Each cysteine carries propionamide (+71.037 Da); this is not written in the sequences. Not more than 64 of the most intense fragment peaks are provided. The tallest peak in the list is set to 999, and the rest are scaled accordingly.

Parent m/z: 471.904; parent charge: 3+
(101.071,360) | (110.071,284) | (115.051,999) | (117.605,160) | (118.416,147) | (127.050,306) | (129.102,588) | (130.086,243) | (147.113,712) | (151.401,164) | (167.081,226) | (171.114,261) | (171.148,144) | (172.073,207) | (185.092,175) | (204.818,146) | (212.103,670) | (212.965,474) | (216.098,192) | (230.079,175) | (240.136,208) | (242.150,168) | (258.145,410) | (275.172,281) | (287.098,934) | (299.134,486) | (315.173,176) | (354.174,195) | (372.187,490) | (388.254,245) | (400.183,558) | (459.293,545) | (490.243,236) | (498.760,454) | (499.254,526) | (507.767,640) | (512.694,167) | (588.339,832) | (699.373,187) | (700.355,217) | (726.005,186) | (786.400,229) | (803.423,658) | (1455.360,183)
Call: GGGDLPNSQEALQK
Confidence in the match: very high, 99%
PTMs: none; Theoretical neutral mass: 1412.6896 Da; Explained intensity: 74%; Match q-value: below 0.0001; Protein match: Putative hydrolase DDAH2 (DDAH2, Q3SX44); Observed mass: 1412.690 Da; Order taken from the database: P6-N7, S8-Q9
Peak assignments:
101.071 → Imm-Q
115.051 → b(2)
129.102 → y(1)-18
130.086 → y(1)-17
147.113 → y(1)
172.073 → b(3)
212.103 → PN internal
216.098 → SQ internal
230.079 → GGD internal
242.150 → LQ internal
258.145 → y(2)-17
275.172 → y(2)
287.098 → b(4)
299.134 → PNS internal
372.187 → a(5)
388.254 → y(3)
400.183 → b(5)
459.293 → y(4)
498.760 → y(9)-18^2
499.254 → y(9)-17^2
507.767 → y(9)^2
588.339 → y(5)
699.373 → y(6)-17
786.400 → y(7)-17
803.423 → y(7)

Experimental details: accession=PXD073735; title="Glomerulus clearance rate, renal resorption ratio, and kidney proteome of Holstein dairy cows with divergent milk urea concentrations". Derived from Bos taurus. Sample conditions: strain: German Holstein; material: kidney cortex and medulla; medium: total mixed ration, 15% crude protein. Proteins were subjected to digestion with trypsin. Run on Q Exactive HF.